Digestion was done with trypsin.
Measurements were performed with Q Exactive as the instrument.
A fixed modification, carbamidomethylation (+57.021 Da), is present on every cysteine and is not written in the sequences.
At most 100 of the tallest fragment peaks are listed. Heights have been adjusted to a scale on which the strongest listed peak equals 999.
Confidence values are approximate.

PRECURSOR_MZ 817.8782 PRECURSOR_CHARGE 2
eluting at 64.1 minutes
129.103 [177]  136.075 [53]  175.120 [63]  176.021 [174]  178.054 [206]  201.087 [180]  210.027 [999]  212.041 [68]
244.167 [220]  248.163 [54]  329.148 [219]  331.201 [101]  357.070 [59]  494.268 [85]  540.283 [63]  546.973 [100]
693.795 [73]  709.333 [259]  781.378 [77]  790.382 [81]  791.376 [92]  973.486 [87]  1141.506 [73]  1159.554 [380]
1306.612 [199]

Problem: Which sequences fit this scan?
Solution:
#1 AEQFGENDHIYSPK | 99%

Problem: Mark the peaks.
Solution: {"y1-H2O": 129.103, "imm. Y": 136.075, "b2": 201.087, "y2": 244.167, "b3": 329.148, "y3": 331.201, "y4": 494.268, "y12-NH3++": 709.333, "y8": 973.486, "b10": 1141.506, "y10": 1159.554, "y11": 1306.612}

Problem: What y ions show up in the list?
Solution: y2, y3, y4, y8, y10 and y11.

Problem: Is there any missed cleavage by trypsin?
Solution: No missed sites.